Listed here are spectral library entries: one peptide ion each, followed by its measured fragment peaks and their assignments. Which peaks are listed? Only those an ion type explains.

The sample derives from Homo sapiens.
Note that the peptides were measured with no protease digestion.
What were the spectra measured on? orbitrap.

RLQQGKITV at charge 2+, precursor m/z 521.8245
74.060 127 imm(T)
84.082 531 imm(K-NH3)
86.097 999 imm(L/I)
186.124 181 int(GK)
201.124 103 y2-H2O
215.140 154 int(IT)
219.134 593 y2
356.217 100 b6^2
398.253 142 b3
403.755 624 b7-H2O^2
412.760 751 b7^2
463.285 317 b8^2
512.822 143 precursor-H2O^2
526.313 264 b4
566.308 146 b5-NH3
583.333 496 b5
694.396 108 b6-NH3
711.429 926 b6
796.513 352 a7
824.512 279 b7
907.547 213 b8-H2O
Match probability: 99%

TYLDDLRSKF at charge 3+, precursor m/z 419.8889
120.081 469 imm(F)
136.076 539 imm(Y)
166.087 184 y1
201.124 92 int(LD-CO)
229.119 72 int(LD)
237.124 999 a2
265.119 88 b2
325.704 151 y5^2
344.146 57 int(LDD)
383.218 71 y6^2
440.731 125 y7^2
485.321 147 int(LRSK)
497.273 180 y8^2
650.400 306 y5
765.427 252 y6
880.456 480 y7
993.539 67 y8
Match probability: 99%

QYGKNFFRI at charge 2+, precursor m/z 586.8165
84.045 90 imm(Q-NH3)
84.081 293 imm(K-NH3)
86.097 381 imm(L/I)
120.081 253 imm(F)
136.076 627 imm(Y)
186.124 344 int(GK)
264.135 281 a2
274.120 169 b2-H2O
275.104 83 b2-NH3
288.204 94 y2
435.274 150 y3
441.258 99 y7^2
512.756 113 b8-NH3^2
521.269 686 b8^2
577.811 999 precursor-H2O^2
578.303 583 precursor-NH3^2
582.341 351 y4
696.385 849 y5
824.479 118 y6
864.479 83 y7-NH3
881.503 979 y7
1044.565 127 y8
Match probability: 99%

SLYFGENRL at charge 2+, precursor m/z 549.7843
84.045 20 imm(E-H2O)
86.097 234 imm(L/I)
87.056 46 imm(N)
120.081 214 imm(F)
136.076 999 imm(Y)
173.129 859 a2
201.124 285 b2
283.145 261 int(YF-CO)
311.140 32 int(YF)
364.186 75 b3
368.194 31 y6^2
385.220 20 y3-NH3
402.247 159 y3
475.227 84 b8-H2O^2
531.288 54 y4
571.285 28 y5-NH3
588.311 827 y5
718.349 38 y6-NH3
735.379 828 y6
881.415 20 y7-NH3
898.446 519 y7
Match probability: 99%